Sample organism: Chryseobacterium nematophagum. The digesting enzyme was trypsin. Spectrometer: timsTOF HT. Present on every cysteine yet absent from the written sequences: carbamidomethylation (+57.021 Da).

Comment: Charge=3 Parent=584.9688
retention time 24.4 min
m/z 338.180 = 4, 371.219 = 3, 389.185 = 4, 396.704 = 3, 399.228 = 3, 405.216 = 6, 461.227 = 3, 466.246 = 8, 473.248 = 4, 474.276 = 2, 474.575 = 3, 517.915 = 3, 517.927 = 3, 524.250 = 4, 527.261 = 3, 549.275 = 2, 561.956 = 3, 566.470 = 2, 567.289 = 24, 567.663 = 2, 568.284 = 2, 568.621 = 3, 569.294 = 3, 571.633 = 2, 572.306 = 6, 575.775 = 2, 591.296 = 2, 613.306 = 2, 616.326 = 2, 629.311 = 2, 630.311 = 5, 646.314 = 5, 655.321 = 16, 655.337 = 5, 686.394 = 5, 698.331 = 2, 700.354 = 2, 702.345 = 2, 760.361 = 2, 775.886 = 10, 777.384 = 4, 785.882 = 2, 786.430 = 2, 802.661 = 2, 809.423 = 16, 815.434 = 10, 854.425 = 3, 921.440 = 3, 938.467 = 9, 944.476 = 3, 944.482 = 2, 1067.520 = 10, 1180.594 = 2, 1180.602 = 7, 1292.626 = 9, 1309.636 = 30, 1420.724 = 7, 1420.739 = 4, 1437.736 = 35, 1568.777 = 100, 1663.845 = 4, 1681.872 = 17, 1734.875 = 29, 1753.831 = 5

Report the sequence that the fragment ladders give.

The 3+ precursor ion, m/z 584.9688, has neutral mass 1751.885 Da.

From a start of water plus a proton (19.018), the y ions read from the C-terminal end:
y2 338.180: +319.162 = a gap that fits R + Y (order open)
y3 466.246: +128.066 = Q
y4 567.289: +101.043 = T
y6 809.423: +242.134 = a gap that fits E + L/I, or K + N (order open)
y7 938.467: +129.044 = E
y8 1067.520: +129.053 = E
y9 1180.594: +113.074 = L/I
y10 1309.636: +129.042 = E
y11 1437.736: +128.100 = K
y12 1568.777: +131.041 = M
y13 1681.872: +113.095 = L/I
Delta mass, final y ion to intact peptide (MH+): 71.02 = A

b fragments, read from the N-terminus, starting with one proton (1.007):
b? 686.394: +685.387 = a gap, not read here
b? 815.434: +129.040 = E
b? 944.476: +129.042 = E

Result: ALMKELEE<gap 242.134>TQ<gap 319.162>, incomplete where a mass is shown. L = Leu or Ile.

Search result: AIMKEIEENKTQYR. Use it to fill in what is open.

NK weighs 242.138, for the gap of 242.134.
YR weighs 319.164, for the gap of 319.162.
Its calculated mass is 1751.888 Da, and the precursor gives 1751.885.

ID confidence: very strong, 99%
Annotated peaks: 1568.777 = y12, 1437.736 = y11, 1309.636 = y10, 567.289 = y4, 1681.872 = y13, 655.321 = y10²⁺, 809.423 = y6, 1067.520 = y8, 815.434 = b7, 775.886 = y12-H2O²⁺, 938.467 = y7, 1292.626 = y10-NH3, 466.246 = y3, 1420.724 = y11-NH3, 405.216 = y6²⁺, 646.314 = y10-H2O²⁺, 686.394 = b6, 1663.845 = y13-H2O, 338.180 = y2, 389.185 = int(MKE), 921.440 = y7-NH3, 396.704 = y6-NH3²⁺, 944.476 = b8, 461.227 = y7-NH3²⁺, 549.275 = y4-H2O, 1180.594 = y9